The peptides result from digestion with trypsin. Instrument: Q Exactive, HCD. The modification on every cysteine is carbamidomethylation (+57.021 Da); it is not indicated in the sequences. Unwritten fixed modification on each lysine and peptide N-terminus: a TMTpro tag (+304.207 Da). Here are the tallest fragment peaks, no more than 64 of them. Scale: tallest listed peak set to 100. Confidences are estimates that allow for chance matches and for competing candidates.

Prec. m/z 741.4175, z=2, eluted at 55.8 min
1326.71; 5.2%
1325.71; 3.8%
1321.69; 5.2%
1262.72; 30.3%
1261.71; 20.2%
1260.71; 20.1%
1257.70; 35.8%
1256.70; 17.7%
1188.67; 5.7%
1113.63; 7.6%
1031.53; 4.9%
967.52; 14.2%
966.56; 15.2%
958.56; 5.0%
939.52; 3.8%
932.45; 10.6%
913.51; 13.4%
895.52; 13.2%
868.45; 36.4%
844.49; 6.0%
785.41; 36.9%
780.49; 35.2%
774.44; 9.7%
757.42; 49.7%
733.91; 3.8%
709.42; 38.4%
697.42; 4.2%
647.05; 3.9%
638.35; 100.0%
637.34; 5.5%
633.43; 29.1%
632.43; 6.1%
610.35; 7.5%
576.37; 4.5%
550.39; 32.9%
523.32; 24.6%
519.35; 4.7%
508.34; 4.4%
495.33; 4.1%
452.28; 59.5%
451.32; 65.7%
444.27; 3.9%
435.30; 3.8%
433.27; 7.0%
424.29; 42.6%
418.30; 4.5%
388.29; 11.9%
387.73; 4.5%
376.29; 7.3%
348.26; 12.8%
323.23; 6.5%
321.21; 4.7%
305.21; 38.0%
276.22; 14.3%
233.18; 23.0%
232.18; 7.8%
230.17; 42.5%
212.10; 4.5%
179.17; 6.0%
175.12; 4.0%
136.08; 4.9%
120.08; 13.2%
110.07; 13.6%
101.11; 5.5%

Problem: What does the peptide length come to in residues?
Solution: Residue count: 7.

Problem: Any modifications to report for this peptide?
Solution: Yes, oxidation on M5.

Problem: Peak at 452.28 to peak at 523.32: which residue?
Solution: The distance between the peaks is 71.04, which fits the residue mass of alanine (A), 71.04.

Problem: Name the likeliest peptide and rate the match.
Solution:
1) FADFM[Oxidation]VK (0.99)

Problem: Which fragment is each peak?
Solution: 451.32 y1, 550.39 y2, 697.42 y3, 844.49 y4, 452.28 b1, 523.32 b2, 638.35 b3, 785.41 b4, 932.45 b5, 1031.53 b6, 633.43 y3-CH4SO, 780.49 y4-CH4SO, 895.52 y5-CH4SO, 966.56 y6-CH4SO, 868.45 b5-CH4SO, 967.52 b6-CH4SO, 424.29 a1, 495.33 a2, 610.35 a3, 757.42 a4, 709.42 p-CH4SO++, 120.08 imm(F), 305.21 intact tag

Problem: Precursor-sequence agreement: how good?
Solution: The calculated m/z equals 741.4195; accordingly, the error equals -2.7 ppm.